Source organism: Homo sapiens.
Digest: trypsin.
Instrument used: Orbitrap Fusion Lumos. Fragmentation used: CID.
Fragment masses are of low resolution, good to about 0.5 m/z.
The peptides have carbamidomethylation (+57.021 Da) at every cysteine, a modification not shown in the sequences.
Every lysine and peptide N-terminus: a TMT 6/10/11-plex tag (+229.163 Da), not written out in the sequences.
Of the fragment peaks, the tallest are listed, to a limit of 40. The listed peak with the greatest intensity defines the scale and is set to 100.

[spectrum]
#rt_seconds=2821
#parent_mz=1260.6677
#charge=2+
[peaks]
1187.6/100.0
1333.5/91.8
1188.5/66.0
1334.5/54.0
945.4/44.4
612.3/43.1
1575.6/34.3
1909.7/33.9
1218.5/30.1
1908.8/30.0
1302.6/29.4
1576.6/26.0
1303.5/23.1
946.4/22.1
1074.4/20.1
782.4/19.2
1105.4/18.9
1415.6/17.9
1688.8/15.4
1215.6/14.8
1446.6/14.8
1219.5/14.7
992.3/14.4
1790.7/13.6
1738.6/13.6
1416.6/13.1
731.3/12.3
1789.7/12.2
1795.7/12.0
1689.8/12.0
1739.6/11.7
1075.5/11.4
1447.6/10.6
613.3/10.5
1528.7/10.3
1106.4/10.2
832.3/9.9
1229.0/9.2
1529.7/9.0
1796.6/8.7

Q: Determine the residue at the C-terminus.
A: It is arginine (R).

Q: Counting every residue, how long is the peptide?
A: Its length is 19 residues.

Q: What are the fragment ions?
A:
* 612.3 = y5
* 782.4 = y7
* 945.4 = y8
* 1074.4 = y9
* 1187.6 = y10
* 1302.6 = y11
* 1415.6 = y12
* 1528.7 = y13
* 1688.8 = y14
* 1789.7 = y15
* 731.3 = b4
* 832.3 = b5
* 992.3 = b6
* 1105.4 = b7
* 1218.5 = b8
* 1333.5 = b9
* 1446.6 = b10
* 1575.6 = b11
* 1738.6 = b12
* 1795.7 = b13
* 1908.8 = b14
* 613.3 = y5+i
* 946.4 = y8+i
* 1075.5 = y9+i
* 1106.4 = b7+i
* 1188.5 = y10+i
* 1219.5 = b8+i
* 1303.5 = y11+i
* 1334.5 = b9+i
* 1416.6 = y12+i
* 1447.6 = b10+i
* 1529.7 = y13+i
* 1576.6 = b11+i
* 1689.8 = y14+i
* 1739.6 = b12+i
* 1790.7 = y15+i
* 1796.6 = b13+i
* 1909.7 = b14+i

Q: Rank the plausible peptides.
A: NVCQTCLLDLEYGLPIQVR
Probability: 99%

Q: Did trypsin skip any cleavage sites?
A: No missed cleavages.

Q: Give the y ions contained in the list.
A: y5, y7, y8, y9, y10, y11, y12, y13, y14 and y15.